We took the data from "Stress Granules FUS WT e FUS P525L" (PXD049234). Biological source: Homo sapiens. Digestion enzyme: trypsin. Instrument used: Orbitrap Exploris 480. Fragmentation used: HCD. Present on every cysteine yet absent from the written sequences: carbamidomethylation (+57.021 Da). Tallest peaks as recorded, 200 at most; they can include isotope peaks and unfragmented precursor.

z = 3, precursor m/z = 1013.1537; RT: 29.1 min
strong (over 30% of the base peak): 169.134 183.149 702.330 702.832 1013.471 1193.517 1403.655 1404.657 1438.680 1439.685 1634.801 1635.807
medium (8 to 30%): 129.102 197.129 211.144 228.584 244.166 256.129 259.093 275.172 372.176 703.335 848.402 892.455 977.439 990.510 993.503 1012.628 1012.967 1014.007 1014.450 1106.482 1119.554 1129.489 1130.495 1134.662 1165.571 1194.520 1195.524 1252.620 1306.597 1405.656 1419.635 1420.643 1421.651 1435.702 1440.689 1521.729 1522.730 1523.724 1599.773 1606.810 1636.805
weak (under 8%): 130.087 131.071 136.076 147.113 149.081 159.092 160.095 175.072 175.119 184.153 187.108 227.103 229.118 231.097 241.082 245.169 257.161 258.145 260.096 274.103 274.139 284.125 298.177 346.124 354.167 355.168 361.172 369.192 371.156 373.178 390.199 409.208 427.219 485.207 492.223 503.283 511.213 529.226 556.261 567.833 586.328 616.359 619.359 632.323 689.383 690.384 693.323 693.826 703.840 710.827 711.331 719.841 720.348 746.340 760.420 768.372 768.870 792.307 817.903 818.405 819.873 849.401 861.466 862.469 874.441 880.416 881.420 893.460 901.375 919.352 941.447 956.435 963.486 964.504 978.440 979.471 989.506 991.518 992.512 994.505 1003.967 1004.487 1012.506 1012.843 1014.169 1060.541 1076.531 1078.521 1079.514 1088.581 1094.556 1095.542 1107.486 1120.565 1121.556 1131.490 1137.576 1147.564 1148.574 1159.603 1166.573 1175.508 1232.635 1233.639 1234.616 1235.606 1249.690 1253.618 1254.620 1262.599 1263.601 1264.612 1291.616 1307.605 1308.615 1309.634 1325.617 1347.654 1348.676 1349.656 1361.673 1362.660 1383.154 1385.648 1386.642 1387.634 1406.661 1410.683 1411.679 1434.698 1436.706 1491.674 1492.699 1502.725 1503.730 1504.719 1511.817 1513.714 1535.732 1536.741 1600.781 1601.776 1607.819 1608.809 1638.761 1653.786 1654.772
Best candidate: SSVSDAPVHITASGEPVPISEESEELDQK, high
Mods: none | Formula: C128H205N33O52 | Precursor mass error: -0.6 ppm | Taxon: Homo sapiens | Residues whose order the peaks leave open: D5-H9, S23-E24
Ion assignments: y1 = 147.113, y2 = 275.172, y3 = 390.199, y4 = 503.283, y5 = 632.323, y7 = 848.402, y8 = 977.439, y9 = 1106.482, y10 = 1193.517, y11 = 1306.597, y12 = 1403.655, y12 2+ = 702.330, y13 = 1502.725, y14 = 1599.773, b2 = 175.072, b3 = 274.139, b4 = 361.172, b9 = 880.416, b10 = 993.503, b11 = 1094.556, b12 = 1165.571, b13 = 1252.620, b14 = 1309.634, b15 = 1438.680, b15 2+ = 719.841, b16 = 1535.732, b16 2+ = 768.372, b17 = 1634.801, b17 2+ = 817.903, b22 2+ = 1095.542, y1-H2O = 129.102, y1-NH3 = 130.087, y2-H2O = 257.161, y2-NH3 = 258.145, y10-H2O = 1175.508, y12-H2O = 1385.648, y12-H2O 2+ = 693.323, y12-NH3 2+ = 693.826, b3-H2O = 256.129, b6-H2O = 529.226, b11-H2O = 1076.531, b12-H2O = 1147.564, b13-H2O = 1234.616, b14-H2O = 1291.616, a15 = 1410.683, a17 = 1606.810, internal PV-CO = 169.134, internal PI-CO = 183.149, internal SV = 187.108, internal PV = 197.129, internal PI = 211.144, internal EP = 227.103, internal LD = 229.118, internal SDA = 274.103, internal DAP = 284.125, internal PIS = 298.177, internal SEE = 346.124, internal SDAP = 371.156, internal PISE = 427.219, internal PISEE = 556.261, internal PVHITA = 619.359, internal PI-CO M+1 = 184.153, y12 2+ M+1 = 702.832, y12 2+ M+2 = 703.335, y12 2+ M+3 = 703.840, b15 2+ M+1 = 720.348, b16 2+ M+1 = 768.870, b17 2+ M+1 = 818.405, y7 M+1 = 849.401, b9 M+1 = 881.420, y8 M+1 = 978.440, b10 M+1 = 994.505, y9 M+1 = 1107.486, b12-H2O M+1 = 1148.574, b12 M+1 = 1166.573, y10 M+1 = 1194.520, y10 M+2 = 1195.524, b13 M+1 = 1253.618, b13 M+2 = 1254.620, y11 M+1 = 1307.605, y11 M+2 = 1308.615, y12-H2O M+1 = 1386.642, y12-H2O M+2 = 1387.634, y12 M+1 = 1404.657, y12 M+2 = 1405.656, y12 M+3 = 1406.661, a15 M+1 = 1411.679, b15 M+1 = 1439.685, b15 M+2 = 1440.689, y13 M+1 = 1503.730, b16 M+1 = 1536.741, y14 M+1 = 1600.781, y14 M+2 = 1601.776, a17 M+1 = 1607.819, a17 M+2 = 1608.809, b17 M+1 = 1635.807, b17 M+2 = 1636.805
Likely also present: EELMSSDLEETAGSTSIPK, charge 2, m/z 1012.47; its peaks: y2 = 244.166, b2 = 259.093, b3 = 372.176, y7 = 689.383, y8 = 760.420, b7 = 792.307, y9 = 861.466, y10 = 990.510, y11 = 1119.554, y12 = 1232.635, y14 = 1434.698, y15 = 1521.729